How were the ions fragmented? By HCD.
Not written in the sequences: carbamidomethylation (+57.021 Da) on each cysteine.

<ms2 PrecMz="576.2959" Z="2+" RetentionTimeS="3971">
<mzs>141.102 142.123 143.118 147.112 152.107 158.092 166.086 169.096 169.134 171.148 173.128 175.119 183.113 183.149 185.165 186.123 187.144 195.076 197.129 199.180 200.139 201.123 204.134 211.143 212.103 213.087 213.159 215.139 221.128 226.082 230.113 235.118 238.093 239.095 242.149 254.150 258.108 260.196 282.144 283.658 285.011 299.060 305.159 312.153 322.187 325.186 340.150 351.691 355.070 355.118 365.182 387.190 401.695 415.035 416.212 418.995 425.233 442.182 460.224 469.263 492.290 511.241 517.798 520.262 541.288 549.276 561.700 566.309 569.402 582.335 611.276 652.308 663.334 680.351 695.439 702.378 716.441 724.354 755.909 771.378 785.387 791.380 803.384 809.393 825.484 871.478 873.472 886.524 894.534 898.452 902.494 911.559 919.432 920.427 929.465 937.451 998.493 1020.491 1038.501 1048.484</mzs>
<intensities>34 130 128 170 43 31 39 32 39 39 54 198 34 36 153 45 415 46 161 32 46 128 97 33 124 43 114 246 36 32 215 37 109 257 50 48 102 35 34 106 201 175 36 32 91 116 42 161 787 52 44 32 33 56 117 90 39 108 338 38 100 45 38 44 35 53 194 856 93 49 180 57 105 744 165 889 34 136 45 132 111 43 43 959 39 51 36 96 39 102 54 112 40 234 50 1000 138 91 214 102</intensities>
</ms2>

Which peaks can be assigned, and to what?
175.119: y1
322.187: y2
566.309: y4
283.658: y4 2+
680.351: y5
809.393: y6
937.451: y7
1038.501: y8
215.139: b2
158.092: y1-NH3
305.159: y2-NH3
549.276: y4-NH3
791.380: y6-H2O
920.427: y7-NH3
460.224: y7-H2O 2+
1020.491: y8-H2O
511.241: y8-NH3 2+
197.129: b2-H2O
325.186: b3-H2O
187.144: a2
212.103: internal-NP
230.113: internal-TQ
258.108: internal-QE

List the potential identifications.
1. LTQENPFFR (confidence 99%)